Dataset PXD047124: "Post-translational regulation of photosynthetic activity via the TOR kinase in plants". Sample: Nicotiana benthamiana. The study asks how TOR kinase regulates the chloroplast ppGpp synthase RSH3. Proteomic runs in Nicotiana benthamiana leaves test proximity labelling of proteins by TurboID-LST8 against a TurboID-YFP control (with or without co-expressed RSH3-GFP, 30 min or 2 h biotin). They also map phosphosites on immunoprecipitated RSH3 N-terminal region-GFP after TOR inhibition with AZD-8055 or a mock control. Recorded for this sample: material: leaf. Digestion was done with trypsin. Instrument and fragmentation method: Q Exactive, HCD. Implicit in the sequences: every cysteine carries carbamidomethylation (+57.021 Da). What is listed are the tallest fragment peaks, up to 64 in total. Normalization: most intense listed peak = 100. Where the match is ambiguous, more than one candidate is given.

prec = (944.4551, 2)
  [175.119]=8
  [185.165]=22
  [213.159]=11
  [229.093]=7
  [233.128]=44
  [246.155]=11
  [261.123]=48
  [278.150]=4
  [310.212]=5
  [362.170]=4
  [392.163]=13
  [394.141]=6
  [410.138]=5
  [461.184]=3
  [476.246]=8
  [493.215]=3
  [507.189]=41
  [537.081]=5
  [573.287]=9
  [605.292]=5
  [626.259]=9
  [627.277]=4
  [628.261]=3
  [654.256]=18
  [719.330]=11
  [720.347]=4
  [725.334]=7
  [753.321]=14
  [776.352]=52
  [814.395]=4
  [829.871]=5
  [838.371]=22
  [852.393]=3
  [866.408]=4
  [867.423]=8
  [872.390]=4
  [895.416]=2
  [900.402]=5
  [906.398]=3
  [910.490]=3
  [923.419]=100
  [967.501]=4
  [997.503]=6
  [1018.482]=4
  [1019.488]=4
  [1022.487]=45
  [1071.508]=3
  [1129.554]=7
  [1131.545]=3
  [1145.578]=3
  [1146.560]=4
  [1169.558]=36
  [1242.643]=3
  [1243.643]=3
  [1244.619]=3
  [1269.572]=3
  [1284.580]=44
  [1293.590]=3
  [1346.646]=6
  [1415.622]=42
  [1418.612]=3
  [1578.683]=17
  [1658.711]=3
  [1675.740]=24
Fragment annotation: 175.119 = y(1) | 246.155 = y(2) | 476.246 = y(4) | 605.292 = y(5) | 776.352 = y(7) | 923.419 = y(8) | 1022.487 = y(9) | 1284.580 = y(11) | 1415.622 = y(12) | 1578.683 = y(13) | 1675.740 = y(14) | 838.371 = y(14) 2+ | 213.159 = b(2) | 310.212 = b(3) | 866.408 = b(7) | 1169.558 = b(10) | 906.398 = y(8)-NH3 | 1658.711 = y(14)-NH3 | 185.165 = a(2) | 233.128 = PY-CO internal | 261.123 = PY internal | 362.170 = DFV internal | 392.163 = PYM internal | 394.141 = MDF internal | 410.138 = YMD internal | 507.189 = PYMD internal | 654.256 = PYMDF internal | 753.321 = PYMDFV internal
First choice: VLPYMDFVFGNETEAR
Match confidence: high, 99%
PTMs: none; Formula: C86H126N20O26S; Calculated monoisotopic mass: 1886.8873 Da; Matched intensity: 80%; Backbone bonds with an ion: 12 of 15; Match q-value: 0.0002; Observed mass: 1886.896 Da